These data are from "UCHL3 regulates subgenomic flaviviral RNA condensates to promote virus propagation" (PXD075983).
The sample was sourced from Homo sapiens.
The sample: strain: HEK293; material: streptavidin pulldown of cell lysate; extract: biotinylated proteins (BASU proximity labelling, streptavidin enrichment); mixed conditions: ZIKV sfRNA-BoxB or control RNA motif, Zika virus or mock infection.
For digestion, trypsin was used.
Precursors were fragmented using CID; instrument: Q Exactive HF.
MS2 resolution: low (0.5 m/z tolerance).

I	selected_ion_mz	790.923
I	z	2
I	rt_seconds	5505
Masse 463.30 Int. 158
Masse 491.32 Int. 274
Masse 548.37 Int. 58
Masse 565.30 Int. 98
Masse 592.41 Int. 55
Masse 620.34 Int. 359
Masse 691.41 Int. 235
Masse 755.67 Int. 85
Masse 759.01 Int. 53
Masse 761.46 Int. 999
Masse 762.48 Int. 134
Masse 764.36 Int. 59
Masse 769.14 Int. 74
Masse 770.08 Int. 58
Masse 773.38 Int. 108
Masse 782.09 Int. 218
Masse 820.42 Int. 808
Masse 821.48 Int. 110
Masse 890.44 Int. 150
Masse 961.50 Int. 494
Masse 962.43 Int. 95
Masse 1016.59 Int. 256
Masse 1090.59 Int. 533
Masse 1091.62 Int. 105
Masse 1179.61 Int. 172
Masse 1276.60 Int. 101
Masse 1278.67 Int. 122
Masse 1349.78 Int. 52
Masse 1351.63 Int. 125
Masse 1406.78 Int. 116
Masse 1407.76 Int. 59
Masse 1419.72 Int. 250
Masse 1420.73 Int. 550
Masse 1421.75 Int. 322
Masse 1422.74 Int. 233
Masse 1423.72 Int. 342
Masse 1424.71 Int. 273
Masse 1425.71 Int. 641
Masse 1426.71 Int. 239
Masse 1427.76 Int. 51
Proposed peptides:
  (tmtpro)-WEAEPVYVQR: 99%
Mods: a TMTpro tag on the N-terminus; Calculated monoisotopic mass: 1579.8319 Da; Intensity explained: 61%; Backbone bonds with an ion: 8 of 9; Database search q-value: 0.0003; Organism: Homo sapiens; Residues whose order the peaks leave open: P5-V6
Peaks accounted for:
ion	m/z
y4+	565.30
y6+	761.46
y7+	890.44
y8+	961.50
y9+	1090.59
b1+	491.32
b2+	620.34
b3+	691.41
b4+	820.42
b6+	1016.59
b7+	1179.61
b8+	1278.67
b9+	1406.78
y4-NH3+	548.37
a1+	463.30
a2+	592.41
precursor-H2O++	782.09
y6+ iso1	762.48
b4+ iso1	821.48
y8+ iso1	962.43
y9+ iso1	1091.62
b9+ iso1	1407.76